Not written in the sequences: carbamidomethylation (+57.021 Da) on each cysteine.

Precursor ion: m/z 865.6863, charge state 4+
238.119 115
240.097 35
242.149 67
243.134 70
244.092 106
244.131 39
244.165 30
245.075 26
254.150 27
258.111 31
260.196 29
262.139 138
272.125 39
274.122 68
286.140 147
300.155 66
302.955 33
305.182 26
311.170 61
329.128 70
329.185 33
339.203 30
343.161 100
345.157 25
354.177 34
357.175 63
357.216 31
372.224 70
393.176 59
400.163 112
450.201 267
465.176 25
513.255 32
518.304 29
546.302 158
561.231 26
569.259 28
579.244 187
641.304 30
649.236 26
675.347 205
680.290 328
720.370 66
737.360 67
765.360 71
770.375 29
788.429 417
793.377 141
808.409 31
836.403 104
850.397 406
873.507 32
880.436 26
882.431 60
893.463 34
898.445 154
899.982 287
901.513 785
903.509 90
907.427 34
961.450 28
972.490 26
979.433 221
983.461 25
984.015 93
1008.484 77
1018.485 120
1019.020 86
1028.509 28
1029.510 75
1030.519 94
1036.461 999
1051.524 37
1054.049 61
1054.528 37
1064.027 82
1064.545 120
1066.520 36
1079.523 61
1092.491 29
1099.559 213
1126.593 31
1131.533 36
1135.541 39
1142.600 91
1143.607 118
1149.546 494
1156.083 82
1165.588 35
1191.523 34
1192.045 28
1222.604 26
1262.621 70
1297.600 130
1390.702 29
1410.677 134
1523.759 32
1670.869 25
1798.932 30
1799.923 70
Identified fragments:
mz,ion
262.139,y2 +DK
393.176,y3 +M
450.201,y4 +G
579.244,y5 +E
680.290,y6 +T
793.377,y7 +L
850.397,y8 +G
979.433,y9 +E
1036.461,y10 +G
1149.546,y11 +I
1262.621,y12 +I
546.302,b5
675.347,b6 +E
788.429,b7 +L
901.513,b8 +I
1670.869,b15
1798.932,b16 +Q
899.982,b16++
984.015,b18++ +PA
1064.027,b19++ +C
1099.559,b20++ +A
1156.083,b21++ +I
1390.702,b26++
244.131,y2-H2O
561.231,y5-H2O
1131.533,y11-H2O
1222.604,y23-H2O++
518.304,a5
243.134,internal EL
244.092,internal GEG
300.155,internal IGE
329.128,internal PAC
345.157,internal CAI
357.175,internal IGEG
400.163,internal PACA
Leading candidate: [-17.0265]-QLALHELIPATTYHVQPACAIIGEGLTEGMDK
Probability: 99%
Calculated monoisotopic mass: 3458.7214 Da
Error: -1.5 ppm
Protein: ADP-ribosylation factor-like protein 4C (ARL4C, P56559)
Protein's organism: Homo sapiens

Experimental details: The analysed material came from Homo sapiens. Conditions of this sample: material: cell line; strain: OVKATE. Protease used: trypsin. Ions fragmented via HCD.